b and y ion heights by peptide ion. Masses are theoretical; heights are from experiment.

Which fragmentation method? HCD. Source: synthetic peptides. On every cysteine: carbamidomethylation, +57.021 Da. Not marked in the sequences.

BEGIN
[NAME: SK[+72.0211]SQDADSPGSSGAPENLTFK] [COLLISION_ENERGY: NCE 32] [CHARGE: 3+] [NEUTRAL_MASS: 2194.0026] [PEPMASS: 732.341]
#peak_mz;Rel. Int.;Annotation
395.229;100.0;y3
848.451;75.0;y7
294.181;73.4;y2
508.313;59.9;y4
424.729;50.5;y7^2+
147.113;46.9;y1
288.155;38.0;b2
652.828;33.4;y13^2+
976.510;23.7;y9
1063.542;18.8;y10
919.488;17.4;y8
891.369;16.7;b8
460.248;16.7;y8^2+
618.273;16.4;b5
1347.566;11.5;b14
345.159;10.7;b6^2+
804.337;8.7;b7
1150.574;8.7;y11
1207.595;8.2;y12
751.398;6.7;y6
494.715;6.3;b9^2+
622.356;5.6;y5
575.791;4.8;y11^2+
503.246;4.8;b4
988.422;4.5;b9
1304.648;4.3;y13
532.275;4.2;y10^2+
309.640;3.5;b5^2+
1391.680;2.7;y14
696.344;2.3;y14^2+
1045.443;1.5;b10
789.376;1.0;y16^2+
END

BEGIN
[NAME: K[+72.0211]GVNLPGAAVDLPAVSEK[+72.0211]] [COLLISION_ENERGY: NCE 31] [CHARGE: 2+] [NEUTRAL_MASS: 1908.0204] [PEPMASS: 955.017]
#peak_mz;Rel. Int.;Annotation
1325.695;100.0;y13
584.340;65.8;b5
702.367;61.6;y6
471.256;50.9;b4
357.213;48.4;b3
435.209;40.3;y3
258.145;37.0;b2
815.451;22.4;y7
1100.583;13.6;y10
1438.779;8.9;y14
1029.546;7.8;y9
930.478;7.7;y8
809.452;7.7;b8
1171.620;6.9;y11
1228.642;5.8;y12
534.277;4.6;y4
605.314;3.8;y5
219.134;3.3;y1
738.414;2.8;b7
1552.822;2.3;y15
719.893;1.8;y14^2+
1474.826;1.7;b15
604.338;1.7;b12^2+
880.489;1.3;b9
681.393;1.3;b6
1207.668;0.6;b12
490.282;0.6;b10^2+
END

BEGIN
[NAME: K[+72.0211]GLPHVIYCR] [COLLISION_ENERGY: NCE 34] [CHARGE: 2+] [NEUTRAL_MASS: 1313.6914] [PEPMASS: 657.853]
#peak_mz;Rel. Int.;Annotation
258.145;100.0;b2
371.229;98.1;b3
175.119;65.3;y1
704.409;17.2;b6
605.341;13.2;b5
1114.583;9.8;y9
817.493;6.8;b7
468.282;5.3;b4
557.795;5.2;y9^2+
980.556;3.3;b8
END

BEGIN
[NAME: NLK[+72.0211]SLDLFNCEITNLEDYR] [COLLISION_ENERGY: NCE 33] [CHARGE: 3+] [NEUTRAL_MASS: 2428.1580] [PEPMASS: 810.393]
#peak_mz;Rel. Int.;Annotation
910.427;100.0;y7
338.182;85.0;y2
175.119;57.5;y1
1023.511;47.6;y8
428.250;35.1;b3
809.379;31.3;y6
228.134;28.8;b2
695.336;26.8;y5
1152.553;23.9;y9
743.393;22.9;b6
453.209;19.8;y3
582.252;16.5;y4
258.145;12.8;b4^2+
END

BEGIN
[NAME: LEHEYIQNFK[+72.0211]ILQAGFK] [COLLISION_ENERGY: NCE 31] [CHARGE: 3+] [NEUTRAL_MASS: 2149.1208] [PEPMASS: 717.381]
#peak_mz;Rel. Int.;Annotation
776.466;100.0;y7
663.382;44.4;y6
785.383;40.6;b6
422.240;36.3;y4
976.583;34.3;y8
672.299;29.2;b5
1174.553;28.0;b9
550.298;24.3;y5
351.203;21.8;y3
294.181;19.5;y2
509.235;18.0;b4
243.134;16.3;b2
1027.484;14.8;b8
147.113;14.4;y1
683.380;10.1;y11^2+
380.193;8.2;b3
514.246;7.5;b8^2+
913.441;7.4;b7
1374.669;7.3;b10
885.975;6.8;y14^2+
393.195;5.8;b6^2+
821.454;4.0;y13^2+
900.470;2.5;b14^2+
1237.694;2.1;y10
END

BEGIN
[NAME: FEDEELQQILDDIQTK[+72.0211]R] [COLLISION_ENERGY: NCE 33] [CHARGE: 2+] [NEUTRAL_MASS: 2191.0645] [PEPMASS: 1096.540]
#peak_mz;Rel. Int.;Annotation
1060.563;100.0;y8
1173.647;58.3;y9
947.479;53.9;y7
1301.706;52.0;y10
717.425;46.9;y5
832.452;44.1;y6
1429.765;38.1;y11
604.341;31.1;y4
392.145;27.1;b3
175.119;24.9;y1
1542.849;23.1;y12
476.283;22.4;y3
277.118;19.3;b2
650.230;19.0;b5
521.188;13.9;b4
375.235;12.4;y2
763.314;12.3;b6
891.373;6.1;b7
1019.432;5.7;b8
1671.891;5.4;y13
587.327;3.8;y9^2+
1132.516;3.5;b9
1800.934;1.4;y14
END

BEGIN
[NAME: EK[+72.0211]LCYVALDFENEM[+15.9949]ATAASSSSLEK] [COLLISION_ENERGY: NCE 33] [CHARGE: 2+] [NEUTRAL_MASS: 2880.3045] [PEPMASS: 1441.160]
#peak_mz;Rel. Int.;Annotation
330.166;100.0;b2
650.336;55.3;y6
879.442;53.9;y9
936.450;53.9;b7
443.250;53.7;b3
563.304;43.4;y5
END

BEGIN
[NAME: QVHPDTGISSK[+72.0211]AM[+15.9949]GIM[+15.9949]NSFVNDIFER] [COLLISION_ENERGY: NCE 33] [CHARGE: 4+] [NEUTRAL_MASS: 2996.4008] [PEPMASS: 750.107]
#peak_mz;Rel. Int.;Annotation
793.384;100.0;y6
892.452;66.3;y7
564.314;38.7;y4
451.230;32.3;y3
1039.521;30.3;y8
365.193;29.9;b3
679.341;27.8;y5
735.342;22.6;b7
848.426;20.0;b8
175.119;17.9;y1
1022.490;11.6;b10
717.335;7.6;y18^3+
304.162;6.4;y2
1126.553;3.6;y9
1240.596;3.2;y10
935.458;3.1;b9
1293.643;3.0;b12
1222.606;2.9;b11
228.134;2.3;b2
368.175;2.2;b7^2+
468.233;2.1;b9^2+
678.321;1.8;b6
424.717;1.7;b8^2+
577.273;1.6;b5
226.119;1.2;y3^2+
879.413;1.1;b16^2+
1387.631;0.8;y11
446.730;0.8;y7^2+
611.807;0.8;b11^2+
779.372;0.8;y13^2+
282.661;0.8;y4^2+
647.325;0.7;b12^2+
289.140;0.4;b5^2+
520.264;0.4;y8^2+
END

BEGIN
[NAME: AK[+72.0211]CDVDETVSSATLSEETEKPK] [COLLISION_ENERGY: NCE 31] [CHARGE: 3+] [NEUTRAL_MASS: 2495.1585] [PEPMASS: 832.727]
#peak_mz;Rel. Int.;Annotation
272.160;100.0;b2
147.113;71.0;y1
244.166;38.6;y2
1406.701;32.3;y13
947.468;31.6;y8
581.304;23.9;y10^2+
925.947;17.1;y17^2+
660.338;16.8;y12^2+
1060.552;16.0;y9
1319.669;15.7;y12
1161.600;15.6;y10
803.912;12.0;y15^2+
1232.637;11.2;y11
372.261;10.9;y3
602.351;9.9;y5
718.814;9.6;b13^2+
753.388;8.6;y14^2+
860.436;8.2;y7
1032.995;7.9;y19^2+
703.854;6.4;y13^2+
975.481;6.0;y18^2+
1606.817;4.2;y15
731.393;3.8;y6
474.238;3.6;y8^2+
1505.769;3.3;y14
1436.621;2.7;b13
761.313;2.4;b6
616.822;2.0;y11^2+
1735.860;1.6;y16
1177.504;1.5;b10
496.205;1.2;b8^2+
END

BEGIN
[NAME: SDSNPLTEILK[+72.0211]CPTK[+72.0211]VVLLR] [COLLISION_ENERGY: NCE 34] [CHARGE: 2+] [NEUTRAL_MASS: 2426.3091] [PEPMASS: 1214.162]
#peak_mz;Rel. Int.;Annotation
997.640;100.0;y8
175.119;24.0;y1
401.287;21.5;y3
500.355;18.9;y4
844.368;14.6;b8
599.424;13.2;y5
404.141;11.6;b4
203.066;11.0;b2
957.452;10.4;b9
614.278;9.8;b6
288.203;9.8;y2
715.326;8.1;b7
501.194;7.6;b5
900.588;5.0;y7
290.098;4.8;b3
799.540;4.7;y6
1070.536;4.2;b10
1270.652;1.8;b11
END

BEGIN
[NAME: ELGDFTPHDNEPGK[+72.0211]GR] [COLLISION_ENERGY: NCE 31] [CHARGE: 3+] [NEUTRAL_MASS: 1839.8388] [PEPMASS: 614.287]
#peak_mz;Rel. Int.;Annotation
589.781;100.0;y10^2+
586.331;47.9;y5
799.863;36.5;y14^2+
541.255;29.9;y9^2+
293.669;25.4;y5^2+
713.839;19.3;y12^2+
175.119;18.3;y1
489.278;17.3;y4
1178.555;12.8;y10
243.134;12.4;b2
944.443;12.3;y8
640.305;11.3;y11^2+
829.416;8.6;y7
715.373;7.8;y6
232.140;7.2;y2
1081.502;5.7;y9
856.405;4.6;y15^2+
771.353;4.0;y13^2+
415.212;2.9;y7^2+
760.351;1.8;b7
300.155;1.8;b3
506.722;1.0;b9^2+
358.190;0.6;y6^2+
216.632;0.5;y3^2+
1126.480;0.2;b10
END

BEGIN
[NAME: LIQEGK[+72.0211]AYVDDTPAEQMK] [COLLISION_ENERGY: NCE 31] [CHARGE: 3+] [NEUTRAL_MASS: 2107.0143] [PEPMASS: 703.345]
#peak_mz;Rel. Int.;Annotation
136.075;100.0;imm Y
1034.446;34.1;y9
352.176;26.8;y6^2+
147.113;22.4;y1
406.212;15.8;y3
227.175;14.7;b2
606.292;13.4;y5
1133.514;12.3;y10
804.392;12.0;y7
371.211;10.9;b6^2+
355.234;10.3;b3
975.515;9.2;b8
812.451;8.3;b7
919.419;7.8;y8
741.414;7.0;b6
488.261;6.6;b8^2+
484.277;6.5;b4
535.254;6.4;y4
406.729;4.1;b7^2+
541.298;3.8;b5
278.153;3.5;y2
1296.578;3.4;y11
812.880;3.2;y14^2+
877.401;2.7;y15^2+
1074.583;1.8;b9
941.430;1.3;y16^2+
1304.637;1.2;b11
402.700;1.1;y7^2+
567.261;1.0;y10^2+
652.822;0.8;b11^2+
268.131;0.5;y4^2+
981.462;0.5;b17^2+
END